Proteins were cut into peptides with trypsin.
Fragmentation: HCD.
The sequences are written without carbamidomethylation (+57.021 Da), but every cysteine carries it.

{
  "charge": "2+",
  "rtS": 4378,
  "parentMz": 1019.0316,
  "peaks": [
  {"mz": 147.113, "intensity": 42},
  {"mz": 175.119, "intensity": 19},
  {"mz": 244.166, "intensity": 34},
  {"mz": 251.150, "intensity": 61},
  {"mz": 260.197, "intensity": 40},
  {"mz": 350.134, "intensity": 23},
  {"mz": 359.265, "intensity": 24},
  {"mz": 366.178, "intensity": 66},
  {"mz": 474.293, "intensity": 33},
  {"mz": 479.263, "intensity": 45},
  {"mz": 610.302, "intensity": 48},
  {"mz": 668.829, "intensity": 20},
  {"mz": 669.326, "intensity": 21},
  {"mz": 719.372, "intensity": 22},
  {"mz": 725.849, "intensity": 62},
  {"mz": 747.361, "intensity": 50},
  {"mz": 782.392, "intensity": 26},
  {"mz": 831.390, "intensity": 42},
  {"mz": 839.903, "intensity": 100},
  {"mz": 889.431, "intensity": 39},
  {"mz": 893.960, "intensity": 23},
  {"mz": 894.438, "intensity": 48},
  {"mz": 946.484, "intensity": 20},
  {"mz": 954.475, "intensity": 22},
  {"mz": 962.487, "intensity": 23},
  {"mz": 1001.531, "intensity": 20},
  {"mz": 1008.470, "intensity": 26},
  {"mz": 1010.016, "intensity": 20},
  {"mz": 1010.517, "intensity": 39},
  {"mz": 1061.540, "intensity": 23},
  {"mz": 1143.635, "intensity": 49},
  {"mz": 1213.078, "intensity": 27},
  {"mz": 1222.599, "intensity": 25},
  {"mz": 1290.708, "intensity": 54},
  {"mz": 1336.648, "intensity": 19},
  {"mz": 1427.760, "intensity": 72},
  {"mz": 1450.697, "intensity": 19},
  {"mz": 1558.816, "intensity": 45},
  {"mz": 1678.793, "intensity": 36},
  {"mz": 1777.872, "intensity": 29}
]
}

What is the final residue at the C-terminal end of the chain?
K, that is, lysine.

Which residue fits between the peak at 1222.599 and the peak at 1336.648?
Difference 114.049, in line with asparagine (N) (residue mass 114.043).

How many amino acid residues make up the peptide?
Number of residues: 17.

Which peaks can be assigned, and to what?
y1: 147.11
b2: 251.15
y2: 260.20
y3: 359.27
b3: 366.18
y4: 474.29
b4: 479.26
b5: 610.30
b11^2+: 668.83
b11^2+ isotope: 669.33
b12^2+: 725.85
b6: 747.36
b13^2+: 782.39
b14-17^2+: 831.39
b14^2+: 839.90
b15^2+: 889.43
y15^2+: 893.96
b7: 894.44
y16^2+: 962.49
b8: 1008.47
prec-18^2+: 1010.02
prec-17^2+: 1010.52
y10: 1143.64
b10: 1222.60
y11: 1290.71
b11: 1336.65
y12: 1427.76
b12: 1450.70
y13: 1558.82
b14: 1678.79
b15: 1777.87

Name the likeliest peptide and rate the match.
LHDLMHFNTLNNIDVIK, probability 99%

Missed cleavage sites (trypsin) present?
No missed cleavages.